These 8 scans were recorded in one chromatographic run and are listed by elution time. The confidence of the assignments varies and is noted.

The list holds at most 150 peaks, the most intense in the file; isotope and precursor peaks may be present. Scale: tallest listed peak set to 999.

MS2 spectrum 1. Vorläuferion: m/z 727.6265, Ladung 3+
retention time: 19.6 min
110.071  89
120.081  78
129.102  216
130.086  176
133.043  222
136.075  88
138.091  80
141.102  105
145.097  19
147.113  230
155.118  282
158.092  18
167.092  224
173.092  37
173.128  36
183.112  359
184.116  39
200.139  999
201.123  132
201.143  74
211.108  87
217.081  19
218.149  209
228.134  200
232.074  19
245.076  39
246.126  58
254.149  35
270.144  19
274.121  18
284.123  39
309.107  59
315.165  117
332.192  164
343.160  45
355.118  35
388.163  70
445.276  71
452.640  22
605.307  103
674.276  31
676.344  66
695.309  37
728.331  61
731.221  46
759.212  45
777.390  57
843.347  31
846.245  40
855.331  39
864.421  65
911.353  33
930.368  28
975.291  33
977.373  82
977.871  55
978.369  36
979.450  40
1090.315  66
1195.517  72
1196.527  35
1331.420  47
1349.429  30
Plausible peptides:
#1 NLDEC[Carbamidomethyl]C[Carbamidomethyl]H[Carbamidomethyl]SEDSTAC[Carbamidomethyl]LNAK 85%
#2 something else 15%
Mods: carbamidomethylation on C5, carbamidomethylation on C6, carbamidomethylation on H7 and carbamidomethylation on C14 | Share of listed intensity explained: 67% | Cleavages seen: 14 of 17
Fragment ions: H immonium at 110.071 | y1-H2O at 129.102 | y1-NH3 at 130.086 | C(cam) immonium at 133.043 | int. TA-CO at 145.097 | y1 at 147.113 | int. TA at 173.092 | a2 at 200.139 | y2-NH3 at 201.123 | a2 isotope at 201.143 | b2-NH3 at 211.108 | int. SE at 217.081 | y2 at 218.149 | b2 at 228.134 | int. AC[Carbamidomethyl] at 232.074 | int. DE at 245.076 | int. C[Carbamidomethyl]L-CO at 246.126 | int. C[Carbamidomethyl]L at 274.121 | a3 at 315.165 | y3 at 332.192 | b3 at 343.160 | int. C[Carbamidomethyl]H[Carbamidomethyl] at 355.118 | int. C[Carbamidomethyl]LN at 388.163 | y4 at 445.276 | y5 at 605.307 | y6 at 676.344 | y12(2+) at 695.309 | y7 at 777.390 | y14(2+) at 855.331 | y8 at 864.421 | y16(2+) at 977.373 | y16(2+) isotope at 977.871 | y16(2+) 2nd isotope at 978.369 | y9 at 979.450 | y11 at 1195.517 | y11 isotope at 1196.527

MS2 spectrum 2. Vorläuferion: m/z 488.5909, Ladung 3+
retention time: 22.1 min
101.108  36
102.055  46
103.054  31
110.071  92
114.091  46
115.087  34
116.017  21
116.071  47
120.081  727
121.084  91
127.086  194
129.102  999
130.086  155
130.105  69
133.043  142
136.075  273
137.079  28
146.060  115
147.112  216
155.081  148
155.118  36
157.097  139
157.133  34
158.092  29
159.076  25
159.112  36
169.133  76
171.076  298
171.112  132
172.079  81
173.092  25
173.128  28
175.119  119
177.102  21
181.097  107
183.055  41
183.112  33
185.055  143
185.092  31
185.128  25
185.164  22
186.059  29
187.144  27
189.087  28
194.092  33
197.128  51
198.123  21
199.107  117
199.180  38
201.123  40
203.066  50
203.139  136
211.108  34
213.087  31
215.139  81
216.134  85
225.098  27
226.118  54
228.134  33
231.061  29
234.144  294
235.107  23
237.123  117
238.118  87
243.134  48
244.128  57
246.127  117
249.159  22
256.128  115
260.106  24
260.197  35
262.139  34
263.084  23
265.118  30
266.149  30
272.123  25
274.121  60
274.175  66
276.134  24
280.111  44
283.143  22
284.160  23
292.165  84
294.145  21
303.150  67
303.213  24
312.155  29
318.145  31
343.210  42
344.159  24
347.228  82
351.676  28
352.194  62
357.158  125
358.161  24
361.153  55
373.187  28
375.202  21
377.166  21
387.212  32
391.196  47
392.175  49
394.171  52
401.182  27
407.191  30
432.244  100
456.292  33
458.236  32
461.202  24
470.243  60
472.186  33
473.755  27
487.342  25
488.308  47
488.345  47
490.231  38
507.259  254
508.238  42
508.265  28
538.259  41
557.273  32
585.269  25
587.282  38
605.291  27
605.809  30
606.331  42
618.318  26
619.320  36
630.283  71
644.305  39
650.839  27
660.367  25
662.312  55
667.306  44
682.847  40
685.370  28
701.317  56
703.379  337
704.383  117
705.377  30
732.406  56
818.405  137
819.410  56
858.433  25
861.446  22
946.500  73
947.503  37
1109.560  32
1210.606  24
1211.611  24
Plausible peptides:
#1 VGPTYKDPVC[Carbamidomethyl]LSK 99%
Mods: carbamidomethylation on C10 | Share of listed intensity explained: 43% | Cleavages seen: 12 of 12
Fragment ions: K immonium at 101.108 | a2 at 129.102 | y1-NH3 at 130.086 | a2 isotope at 130.105 | C(cam) immonium at 133.043 | Y immonium at 136.075 | Y immonium isotope at 137.079 | y1 at 147.112 | b2 at 157.097 | y2-H2O at 216.134 | y2 at 234.144 | int. GPT-H2O at 238.118 | int. GPT at 256.128 | int. DPV at 312.155 | y3 at 347.228 | y6(2+) at 352.194 | int. PVC[Carbamidomethyl] at 357.158 | int. PVC[Carbamidomethyl] isotope at 358.161 | int. C[Carbamidomethyl]LS at 361.153 | int. VC[Carbamidomethyl]L at 373.187 | int. YKD at 407.191 | int. PVC[Carbamidomethyl]L at 470.243 | int. DPVC[Carbamidomethyl] at 472.186 | y8(2+) at 473.755 | y4-NH3 at 490.231 | y4 at 507.259 | int. TYKD at 508.238 | y4 isotope at 508.265 | int. PVC[Carbamidomethyl]LS at 557.273 | int. PTYKD at 605.291 | y10(2+) at 605.809 | y5 at 606.331 | y12(2+) at 682.847 | y6-H2O at 685.370 | y6 at 703.379 | y6 isotope at 704.383 | y7 at 818.405 | y7 isotope at 819.410 | b8 at 858.433 | y8 at 946.500 | y8 isotope at 947.503 | y9 at 1109.560 | y10 at 1210.606 | y10 isotope at 1211.611

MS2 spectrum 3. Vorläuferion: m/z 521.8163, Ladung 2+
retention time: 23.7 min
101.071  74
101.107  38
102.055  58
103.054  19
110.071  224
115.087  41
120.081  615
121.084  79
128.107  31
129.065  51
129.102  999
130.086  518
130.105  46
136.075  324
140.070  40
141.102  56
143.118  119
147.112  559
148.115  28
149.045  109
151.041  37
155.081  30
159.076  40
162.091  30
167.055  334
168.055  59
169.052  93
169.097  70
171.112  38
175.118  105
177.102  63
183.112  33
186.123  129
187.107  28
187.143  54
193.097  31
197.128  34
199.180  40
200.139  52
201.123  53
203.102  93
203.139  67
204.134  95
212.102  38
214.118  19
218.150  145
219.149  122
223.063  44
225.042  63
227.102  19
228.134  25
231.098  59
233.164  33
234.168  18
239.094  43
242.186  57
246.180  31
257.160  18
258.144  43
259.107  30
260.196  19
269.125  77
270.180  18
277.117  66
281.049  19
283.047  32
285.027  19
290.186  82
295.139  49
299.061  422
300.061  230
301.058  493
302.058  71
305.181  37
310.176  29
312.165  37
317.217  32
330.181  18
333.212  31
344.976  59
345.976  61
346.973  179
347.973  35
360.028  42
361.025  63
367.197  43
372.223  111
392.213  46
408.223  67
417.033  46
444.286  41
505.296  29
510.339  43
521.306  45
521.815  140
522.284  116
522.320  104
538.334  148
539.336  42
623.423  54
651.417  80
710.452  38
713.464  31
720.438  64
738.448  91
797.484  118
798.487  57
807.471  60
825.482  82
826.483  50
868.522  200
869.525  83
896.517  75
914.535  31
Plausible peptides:
#1 [Delta:H(2)C(2)]-ERILLSSAK 50%
#2 something else 50%
Fragment ions: K immonium at 101.107 | E immonium at 102.055 | y1-H2O at 129.102 | y1-NH3 at 130.086 | y1-H2O isotope at 130.105 | y1 at 147.112 | y1 isotope at 148.115 | y2-H2O at 200.139 | y2-NH3 at 201.123 | y2 at 218.150 | b2-NH3 at 295.139 | y3 at 305.181 | b2 at 312.165 | y4 at 392.213 | b3-NH3 at 408.223 | y8(2+) at 444.286 | y5 at 505.296 | a4 at 510.339 | parent(2+) at 521.815 | parent(2+) isotope at 522.320 | b4 at 538.334 | b4 isotope at 539.336 | a5 at 623.423 | b5 at 651.417 | a6 at 710.452 | b6-H2O at 720.438 | b6 at 738.448 | a7 at 797.484 | a7 isotope at 798.487 | b7-H2O at 807.471 | b7 at 825.482 | b7 isotope at 826.483 | a8 at 868.522 | a8 isotope at 869.525 | b8 at 896.517

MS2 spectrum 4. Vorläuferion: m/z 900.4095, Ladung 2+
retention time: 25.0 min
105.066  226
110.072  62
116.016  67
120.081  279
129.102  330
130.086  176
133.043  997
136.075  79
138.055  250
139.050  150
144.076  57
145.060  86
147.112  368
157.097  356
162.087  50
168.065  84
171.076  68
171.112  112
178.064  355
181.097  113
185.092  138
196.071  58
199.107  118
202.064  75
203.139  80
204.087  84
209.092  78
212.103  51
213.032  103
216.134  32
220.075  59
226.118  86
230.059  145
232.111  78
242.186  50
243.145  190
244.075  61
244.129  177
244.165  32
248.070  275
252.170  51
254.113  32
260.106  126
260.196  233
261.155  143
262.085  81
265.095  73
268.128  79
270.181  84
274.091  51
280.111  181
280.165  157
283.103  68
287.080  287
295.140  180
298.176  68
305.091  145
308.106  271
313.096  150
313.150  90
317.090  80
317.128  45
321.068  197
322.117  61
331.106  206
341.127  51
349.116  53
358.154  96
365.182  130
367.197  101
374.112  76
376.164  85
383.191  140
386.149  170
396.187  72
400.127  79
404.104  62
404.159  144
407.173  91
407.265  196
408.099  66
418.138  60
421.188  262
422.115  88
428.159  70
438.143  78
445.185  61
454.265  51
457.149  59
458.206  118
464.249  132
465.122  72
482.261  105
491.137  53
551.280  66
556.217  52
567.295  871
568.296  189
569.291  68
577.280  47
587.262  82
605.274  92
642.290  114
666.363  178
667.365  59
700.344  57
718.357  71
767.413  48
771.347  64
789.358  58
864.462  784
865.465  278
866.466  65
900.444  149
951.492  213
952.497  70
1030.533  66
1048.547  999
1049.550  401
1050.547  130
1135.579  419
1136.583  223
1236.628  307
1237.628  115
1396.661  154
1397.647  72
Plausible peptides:
#1 VGSC[Carbamidomethyl]C[Carbamidomethyl]TSPSPTVC[Carbamidomethyl]FLK 99%
Mods: carbamidomethylation on C4, carbamidomethylation on C5 and carbamidomethylation on C13 | Share of listed intensity explained: 61% | Cleavages seen: 14 of 15
Fragment ions: F immonium at 120.081 | a2 at 129.102 | y1-NH3 at 130.086 | C(cam) immonium at 133.043 | y1 at 147.112 | b2 at 157.097 | a3 at 216.134 | b3-H2O at 226.118 | y2-H2O at 242.186 | b3 at 244.129 | y2 at 260.196 | int. PTV-H2O at 280.165 | int. GSC[Carbamidomethyl]-H2O at 287.080 | int. PTV at 298.176 | int. GSC[Carbamidomethyl] at 305.091 | int. C[Carbamidomethyl]TS-H2O at 331.106 | int. C[Carbamidomethyl]TS at 349.116 | a4 at 376.164 | int. PSPT at 383.191 | b4-H2O at 386.149 | int. C[Carbamidomethyl]C[Carbamidomethyl]T-H2O at 404.104 | b4 at 404.159 | int. VC[Carbamidomethyl]F at 407.173 | y3 at 407.265 | int. SC[Carbamidomethyl]C[Carbamidomethyl] at 408.099 | int. C[Carbamidomethyl]FL at 421.188 | int. C[Carbamidomethyl]C[Carbamidomethyl]T at 422.115 | int. PTVC[Carbamidomethyl] at 458.206 | int. GSC[Carbamidomethyl]C[Carbamidomethyl] at 465.122 | int. PSPTV at 482.261 | y4 at 567.295 | y4 isotope at 568.296 | int. PTVC[Carbamidomethyl]F at 605.274 | int. PSPTVC[Carbamidomethyl] at 642.290 | y5 at 666.363 | y5 isotope at 667.365 | int. PTVC[Carbamidomethyl]FL at 718.357 | y6 at 767.413 | y7 at 864.462 | y7 isotope at 865.465 | y7 2nd isotope at 866.466 | y8 at 951.492 | y8 isotope at 952.497 | y9-H2O at 1030.533 | y9 at 1048.547 | y9 isotope at 1049.550 | y9 2nd isotope at 1050.547 | y10 at 1135.579 | y10 isotope at 1136.583 | y11 at 1236.628 | y11 isotope at 1237.628 | y12 at 1396.661

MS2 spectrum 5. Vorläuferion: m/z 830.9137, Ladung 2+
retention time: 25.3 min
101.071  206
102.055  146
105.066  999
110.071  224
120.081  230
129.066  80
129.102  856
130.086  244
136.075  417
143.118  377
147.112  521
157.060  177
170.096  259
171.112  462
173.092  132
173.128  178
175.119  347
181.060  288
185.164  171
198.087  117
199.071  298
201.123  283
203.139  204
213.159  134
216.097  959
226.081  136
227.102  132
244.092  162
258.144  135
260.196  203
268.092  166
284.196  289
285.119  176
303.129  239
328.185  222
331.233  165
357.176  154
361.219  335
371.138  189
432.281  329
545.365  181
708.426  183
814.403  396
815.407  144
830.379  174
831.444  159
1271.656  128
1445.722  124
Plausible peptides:
#1 SQSSSSNFQYITALK 99%
Mods: none | Share of listed intensity explained: 43% | Cleavages seen: 9 of 14
Fragment ions: Q immonium at 101.071 | F immonium at 120.081 | y1-H2O at 129.102 | y1-NH3 at 130.086 | Y immonium at 136.075 | y1 at 147.112 | b2-H2O at 198.087 | b2-NH3 at 199.071 | b2 at 216.097 | y2 at 260.196 | b3-H2O at 285.119 | b3 at 303.129 | y3 at 331.233 | y4 at 432.281 | y5 at 545.365 | y6 at 708.426 | y11 at 1271.656 | y13 at 1445.722

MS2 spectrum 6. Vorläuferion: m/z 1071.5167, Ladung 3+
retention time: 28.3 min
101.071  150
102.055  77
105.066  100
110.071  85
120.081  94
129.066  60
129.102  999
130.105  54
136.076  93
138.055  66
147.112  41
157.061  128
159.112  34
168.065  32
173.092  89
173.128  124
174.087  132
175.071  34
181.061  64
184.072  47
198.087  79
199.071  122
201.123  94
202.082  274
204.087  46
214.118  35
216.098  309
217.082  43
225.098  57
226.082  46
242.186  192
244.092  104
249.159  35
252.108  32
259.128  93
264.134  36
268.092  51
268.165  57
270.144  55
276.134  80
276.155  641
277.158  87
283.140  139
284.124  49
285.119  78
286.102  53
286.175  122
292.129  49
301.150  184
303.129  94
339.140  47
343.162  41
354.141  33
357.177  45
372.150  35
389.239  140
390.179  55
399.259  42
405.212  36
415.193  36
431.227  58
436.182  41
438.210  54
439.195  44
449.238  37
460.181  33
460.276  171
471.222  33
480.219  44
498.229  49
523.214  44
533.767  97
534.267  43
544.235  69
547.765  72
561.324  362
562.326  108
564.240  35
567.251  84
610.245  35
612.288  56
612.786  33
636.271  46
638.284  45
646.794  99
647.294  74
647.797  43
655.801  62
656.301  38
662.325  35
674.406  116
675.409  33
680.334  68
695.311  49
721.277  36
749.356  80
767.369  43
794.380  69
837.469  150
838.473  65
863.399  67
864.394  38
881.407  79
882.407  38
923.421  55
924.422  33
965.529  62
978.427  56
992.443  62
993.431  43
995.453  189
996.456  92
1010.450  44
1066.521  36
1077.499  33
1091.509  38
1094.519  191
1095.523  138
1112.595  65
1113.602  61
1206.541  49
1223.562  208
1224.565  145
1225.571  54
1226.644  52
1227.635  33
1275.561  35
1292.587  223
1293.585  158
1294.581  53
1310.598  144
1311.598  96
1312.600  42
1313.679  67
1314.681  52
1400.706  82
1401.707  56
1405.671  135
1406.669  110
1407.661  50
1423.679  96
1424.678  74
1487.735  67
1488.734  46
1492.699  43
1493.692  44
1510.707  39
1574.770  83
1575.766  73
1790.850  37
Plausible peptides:
#1 NSVNELSHNVESISQSSSSNFQYITALKE 99%
Mods: none | Share of listed intensity explained: 76% | Cleavages seen: 24 of 28
Fragment ions: Q immonium at 101.071 | E immonium at 102.055 | H immonium at 110.071 | F immonium at 120.081 | Y immonium at 136.076 | int. SS-H2O at 157.061 | int. TA at 173.092 | int. LS-CO at 173.128 | a2 at 174.087 | int. SS at 175.071 | b2-H2O at 184.072 | int. SQ-H2O at 198.087 | int. ES-H2O at 199.071 | int. LS at 201.123 | b2 at 202.082 | int. VN at 214.118 | int. SQ at 216.098 | int. ES at 217.082 | int. SH at 225.098 | int. NE-H2O at 226.082 | int. LK at 242.186 | int. NE at 244.092 | int. HN at 252.108 | y2-NH3 at 259.128 | int. QY-CO at 264.134 | int. ITA-H2O at 268.165 | int. FQ at 276.134 | y2 at 276.155 | y2 isotope at 277.158 | b3-H2O at 283.140 | b3-NH3 at 284.124 | int. SQS-H2O at 285.119 | int. ITA at 286.175 | int. QY at 292.129 | b3 at 301.150 | int. SQS at 303.129 | int. SHN at 339.140 | int. VNE at 343.162 | int. NEL at 357.177 | y3 at 389.239 | int. NFQ at 390.179 | int. ITAL at 399.259 | int. QYI at 405.212 | b4 at 415.193 | int. SSNF at 436.182 | int. SHNV at 438.210 | int. FQY at 439.195 | int. YITA at 449.238 | y4 at 460.276 | int. HNVE at 480.219 | b9(2+) at 498.229 | b5 at 544.235 | b10(2+) at 547.765 | y5 at 561.324 | y5 isotope at 562.326 | b11(2+) at 612.288 | b11(2+) isotope at 612.786 | b12-H2O(2+) at 646.794 | b12-H2O(2+) isotope at 647.294 | b12-H2O(2+) 2nd isotope at 647.797 | b12(2+) at 655.801 | b12(2+) isotope at 656.301 | y6 at 674.406 | y6 isotope at 675.409 | y7 at 837.469 | y7 isotope at 838.473 | b16(2+) at 863.399 | b8 at 881.407 | b8 isotope at 882.407 | y8 at 965.529 | b9-NH3 at 978.427 | b9 at 995.453 | b9 isotope at 996.456 | a10 at 1066.521 | b10-NH3 at 1077.499 | b10 at 1094.519 | b10 isotope at 1095.523 | y9 at 1112.595 | y9 isotope at 1113.602 | b11-NH3 at 1206.541 | b11 at 1223.562 | b11 isotope at 1224.565 | b11 2nd isotope at 1225.571 | y10 at 1226.644 | b12-H2O at 1292.587 | b12-H2O isotope at 1293.585 | b12-H2O 2nd isotope at 1294.581 | b12 at 1310.598 | b12 isotope at 1311.598 | b12 2nd isotope at 1312.600 | y11 at 1313.679 | y11 isotope at 1314.681 | y12 at 1400.706 | y12 isotope at 1401.707 | b13-H2O at 1405.671 | b13-H2O isotope at 1406.669 | b13-H2O 2nd isotope at 1407.661 | b13 at 1423.679 | b13 isotope at 1424.678 | y13 at 1487.735 | y13 isotope at 1488.734 | b14-H2O at 1492.699 | b14-NH3 at 1493.692 | b14 at 1510.707 | y14 at 1574.770 | y14 isotope at 1575.766

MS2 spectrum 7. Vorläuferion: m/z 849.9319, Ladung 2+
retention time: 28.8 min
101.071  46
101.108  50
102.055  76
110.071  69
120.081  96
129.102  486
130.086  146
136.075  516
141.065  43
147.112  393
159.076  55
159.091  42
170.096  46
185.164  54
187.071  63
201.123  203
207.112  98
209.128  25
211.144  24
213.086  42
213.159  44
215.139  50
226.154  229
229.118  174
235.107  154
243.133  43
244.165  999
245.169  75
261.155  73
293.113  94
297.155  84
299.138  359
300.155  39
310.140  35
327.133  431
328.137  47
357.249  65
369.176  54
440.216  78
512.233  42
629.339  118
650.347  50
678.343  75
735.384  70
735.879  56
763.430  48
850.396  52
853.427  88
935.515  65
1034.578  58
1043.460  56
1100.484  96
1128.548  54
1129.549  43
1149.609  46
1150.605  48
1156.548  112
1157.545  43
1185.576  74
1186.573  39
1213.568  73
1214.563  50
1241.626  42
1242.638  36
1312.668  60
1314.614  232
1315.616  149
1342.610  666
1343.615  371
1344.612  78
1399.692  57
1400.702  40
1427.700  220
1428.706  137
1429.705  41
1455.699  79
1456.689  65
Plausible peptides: unidentified

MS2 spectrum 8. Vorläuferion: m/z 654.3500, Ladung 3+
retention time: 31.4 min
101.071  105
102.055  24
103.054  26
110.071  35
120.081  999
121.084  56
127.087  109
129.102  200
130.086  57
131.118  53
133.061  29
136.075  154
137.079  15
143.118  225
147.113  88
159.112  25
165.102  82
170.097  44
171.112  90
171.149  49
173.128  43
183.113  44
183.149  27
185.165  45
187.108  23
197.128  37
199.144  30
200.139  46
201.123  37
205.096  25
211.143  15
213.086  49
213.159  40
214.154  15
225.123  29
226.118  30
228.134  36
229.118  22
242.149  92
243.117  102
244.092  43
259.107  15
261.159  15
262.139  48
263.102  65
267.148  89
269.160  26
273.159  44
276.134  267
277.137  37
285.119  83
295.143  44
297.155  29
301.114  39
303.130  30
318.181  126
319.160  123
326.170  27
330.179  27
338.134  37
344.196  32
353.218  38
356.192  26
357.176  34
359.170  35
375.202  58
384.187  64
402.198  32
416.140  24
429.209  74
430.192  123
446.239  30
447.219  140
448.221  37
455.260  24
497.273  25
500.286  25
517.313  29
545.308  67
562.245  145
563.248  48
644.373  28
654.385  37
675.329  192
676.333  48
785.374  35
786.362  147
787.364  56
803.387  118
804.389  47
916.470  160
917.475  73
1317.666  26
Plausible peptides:
#1 GIFQVVSGGTVLQLDQGDK 75%
#2 something else 25%
Fragment ions: Q immonium at 101.071 | F immonium at 120.081 | F immonium isotope at 121.084 | y1-H2O at 129.102 | y1-NH3 at 130.086 | a2 at 143.118 | y1 at 147.113 | int. VS-CO at 159.112 | b2 at 171.112 | int. VV-CO at 171.149 | int. TV-CO at 173.128 | int. TV-H2O at 183.113 | int. VL-CO at 185.165 | int. VS at 187.108 | int. VV at 199.144 | int. QV-CO at 200.139 | int. TV at 201.123 | int. VL at 213.159 | int. LQ-CO at 214.154 | int. QV at 228.134 | int. LD at 229.118 | int. LQ at 242.149 | int. DQ at 244.092 | int. IF at 261.159 | y2 at 262.139 | int. FQ at 276.134 | int. FQ isotope at 277.137 | int. DQG at 301.114 | int. SGGT at 303.130 | b3 at 318.181 | y3 at 319.160 | int. QLD at 357.176 | int. FQV at 375.202 | y7(2+) at 402.198 | int. DQGD at 416.140 | b4-NH3 at 429.209 | y4-NH3 at 430.192 | b4 at 446.239 | y4 at 447.219 | y4 isotope at 448.221 | a5 at 517.313 | b5 at 545.308 | y5 at 562.245 | y5 isotope at 563.248 | b6 at 644.373 | y6 at 675.329 | y6 isotope at 676.333 | y7-H2O at 785.374 | y7-NH3 at 786.362 | y7-NH3 isotope at 787.364 | y7 at 803.387 | y7 isotope at 804.389 | y8 at 916.470 | y8 isotope at 917.475 | y13 at 1317.666

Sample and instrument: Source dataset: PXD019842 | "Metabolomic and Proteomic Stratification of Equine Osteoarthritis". The sample derives from Equus caballus. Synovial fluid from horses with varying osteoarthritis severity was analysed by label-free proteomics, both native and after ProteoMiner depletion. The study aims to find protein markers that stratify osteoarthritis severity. The sample: material: synovial fluid; extract: ProteoMiner depleted. The protease used was trypsin. Analysis was carried out on Q Exactive.